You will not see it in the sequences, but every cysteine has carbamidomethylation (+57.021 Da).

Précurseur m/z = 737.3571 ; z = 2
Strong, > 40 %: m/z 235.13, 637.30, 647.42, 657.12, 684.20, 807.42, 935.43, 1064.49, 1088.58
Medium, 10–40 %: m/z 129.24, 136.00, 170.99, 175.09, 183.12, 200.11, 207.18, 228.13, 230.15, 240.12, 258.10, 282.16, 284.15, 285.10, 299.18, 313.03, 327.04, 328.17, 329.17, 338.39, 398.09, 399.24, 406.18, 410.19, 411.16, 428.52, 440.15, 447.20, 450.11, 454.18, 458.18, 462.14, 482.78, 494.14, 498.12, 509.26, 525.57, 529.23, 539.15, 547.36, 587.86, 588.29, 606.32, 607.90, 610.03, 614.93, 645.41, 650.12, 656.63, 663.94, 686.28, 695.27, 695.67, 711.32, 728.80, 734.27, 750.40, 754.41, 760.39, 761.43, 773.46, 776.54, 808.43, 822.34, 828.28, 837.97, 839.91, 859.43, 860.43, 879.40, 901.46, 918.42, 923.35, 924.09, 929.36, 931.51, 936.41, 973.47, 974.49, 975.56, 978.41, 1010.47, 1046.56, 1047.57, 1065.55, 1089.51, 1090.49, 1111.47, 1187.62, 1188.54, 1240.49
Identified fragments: 175.09 (y1 +R) | 509.26 (y4 +NGY) | 637.30 (y5 +Q) | 750.40 (y6 +L) | 807.42 (y7 +G) | 935.43 (y8 +Q) | 1064.49 (y9 +E) | 282.16 (b3 +(pyro)-QVA) | 410.19 (b4 +Q) | 539.15 (b5 +E) | 918.42 (y8-NH3) | 183.12 (a2) | 136.00 (imm. Y) | 808.43 (y7 iso1) | 936.41 (y8 iso1) | 1065.55 (y9 iso1)
Shortlist:
1) (pyro)-QVAQEQGLQNGYR | firm
Error: -0.8 ppm; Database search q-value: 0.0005; Protein: Histidine triad (HIT) protein (Tery_4764, Q10VK6); Position in protein: 72-84

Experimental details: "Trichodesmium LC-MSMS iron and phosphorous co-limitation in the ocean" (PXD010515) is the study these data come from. Origin (species): Trichodesmium erythraeum IMS101. Digest: trypsin. Instrument = Orbitrap Fusion. Low-resolution MS/MS; allow 0.5 m/z on fragment masses.